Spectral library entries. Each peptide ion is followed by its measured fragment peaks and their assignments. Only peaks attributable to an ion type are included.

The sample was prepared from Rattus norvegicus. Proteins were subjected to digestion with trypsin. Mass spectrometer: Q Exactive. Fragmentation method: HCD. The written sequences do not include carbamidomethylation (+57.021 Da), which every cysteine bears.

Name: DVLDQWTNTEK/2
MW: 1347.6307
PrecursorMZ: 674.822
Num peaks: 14
147.113 32 y1
159.092 86 Imm-W
187.108 100 a2
215.103 61 b2
216.098 22 internal-TN
402.178 15 internal-WTN
443.205 28 b4
491.247 12 y4
592.294 30 y5
778.374 31 y6
889.404 16 y7-NH3
906.426 19 y7
1021.453 44 y8
1134.540 23 y9
Confidence in the match: near certain

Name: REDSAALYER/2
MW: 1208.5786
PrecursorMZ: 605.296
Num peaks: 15
157.109 12 y1-H2O
158.093 11 y1-NH3
175.119 100 y1
269.125 16 b2-NH3
304.161 13 y2
401.176 36 b3
450.197 11 y3-NH3
596.780 24 parent-NH3^2
630.281 20 b6
743.363 27 b7
809.413 31 y7
906.418 22 b8
1007.479 21 a9
1035.471 27 b9
1053.489 19 y9
Confidence in the match: near certain

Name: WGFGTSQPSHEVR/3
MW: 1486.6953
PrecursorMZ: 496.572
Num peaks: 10
159.091 68 Imm-W
175.119 23 y1
244.110 11 b2
274.187 19 y2
362.693 10 y6^2
403.230 12 y3
540.287 15 y4
627.319 15 y5
724.373 100 y6
939.459 11 y8
Confidence in the match: near certain